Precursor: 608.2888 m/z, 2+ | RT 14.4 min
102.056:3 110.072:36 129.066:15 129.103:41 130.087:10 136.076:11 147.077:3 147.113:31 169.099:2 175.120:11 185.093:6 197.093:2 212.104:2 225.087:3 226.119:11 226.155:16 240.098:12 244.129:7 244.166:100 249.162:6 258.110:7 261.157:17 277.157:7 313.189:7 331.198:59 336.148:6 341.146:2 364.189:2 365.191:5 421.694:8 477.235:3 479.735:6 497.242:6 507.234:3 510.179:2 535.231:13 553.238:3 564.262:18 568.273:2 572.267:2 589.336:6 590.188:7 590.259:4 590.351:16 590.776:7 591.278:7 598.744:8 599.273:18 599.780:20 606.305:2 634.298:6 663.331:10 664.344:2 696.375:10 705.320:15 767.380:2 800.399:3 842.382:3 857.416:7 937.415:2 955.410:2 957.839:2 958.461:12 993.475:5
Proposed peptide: EQTGHVSSENK
Conf.: 99%
Other contenders: n/a
Modifications: none | Theoretical neutral mass: 1214.5527 Da | Intensity explained: 42% | Bonds covered: 8 of 10 | From protein: Ras GTPase-activating-like protein IQGAP2 (IQGAP2, Q13576) | Protein positions: 1382-1392 | Species: Homo sapiens | Measured neutral mass: 1214.563 Da | Order not fixed by the main ion series: E1-Q2, S8-E9
Matched peaks: 147.113 y1, 261.157 y2, 477.235 y4, 564.262 y5, 663.331 y6, 800.399 y7, 857.416 y8, 958.461 y9, 479.735 y9++, 258.110 b2, 553.238 b5, 955.410 b9, 535.231 b10++, 129.103 y1-H2O, 130.087 y1-NH3, 244.129 y2-NH3, 240.098 b2-H2O, 341.146 b3-H2O, 634.298 b6-H2O, 937.415 b9-H2O, 102.056 a1, 599.273 prec-H2O++, 599.780 prec-NH3++, 110.072 imm(H)

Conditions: Sample origin: Homo sapiens. Recorded for this sample: method: Q Exactive, LC-MS/MS. Peptide fragmentation: HCD.